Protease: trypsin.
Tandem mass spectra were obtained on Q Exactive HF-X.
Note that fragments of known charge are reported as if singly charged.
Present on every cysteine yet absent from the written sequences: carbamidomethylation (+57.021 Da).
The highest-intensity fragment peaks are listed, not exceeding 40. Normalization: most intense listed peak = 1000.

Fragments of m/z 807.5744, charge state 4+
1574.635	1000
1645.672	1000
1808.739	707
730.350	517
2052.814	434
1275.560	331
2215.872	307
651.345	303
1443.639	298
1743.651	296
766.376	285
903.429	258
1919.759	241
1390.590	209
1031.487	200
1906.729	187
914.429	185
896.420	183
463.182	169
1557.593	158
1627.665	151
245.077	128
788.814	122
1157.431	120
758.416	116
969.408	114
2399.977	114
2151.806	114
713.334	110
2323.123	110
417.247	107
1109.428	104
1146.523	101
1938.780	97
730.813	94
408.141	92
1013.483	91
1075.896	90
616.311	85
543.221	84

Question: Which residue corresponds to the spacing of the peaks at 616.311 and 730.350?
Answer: A gap of 114.039 fits asparagine (N), residue mass 114.043.

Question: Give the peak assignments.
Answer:
- y3 +LER, 417.247
- y5 +AY, 651.345
- y6 +D, 766.376
- y7 +H, 903.429
- y8 +Q, 1031.487
- y9 +D, 1146.523
- y10 +E, 1275.560
- y11 +D, 1390.590
- y12 +S(+79.97), 1557.593
- y14 +AD, 1743.651
- y15 +Y, 1906.729
- y17(2+) +DE, 1075.896
- y18(2+) +Y, 1157.431
- b6, 616.311
- b7 +N, 730.350
- b9 +PS, 914.429
- y8-H2O, 1013.483
- y13-H3PO4, 1574.635
- y14-H3PO4, 1645.672
- y15-H3PO4, 1808.739
- y16-H3PO4(2+), 969.408
- y17-H3PO4, 2052.814
- y18-H3PO4, 2215.872
- y20-H3PO4, 2399.977
- b7-NH3, 713.334
- b9-H2O, 896.420
- DE internal, 245.077
- YDE internal, 408.141
- PSYD internal, 463.182

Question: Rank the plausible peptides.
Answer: GLKEGMNPSYDEYADS(+79.97)DEDQHDAYLER
ID confidence: strong, 95%

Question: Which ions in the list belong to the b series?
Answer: b6, b7 and b9.

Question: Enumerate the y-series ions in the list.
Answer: y3, y5, y6, y7, y8, y9, y10, y11, y12, y14, y15, y17 and y18.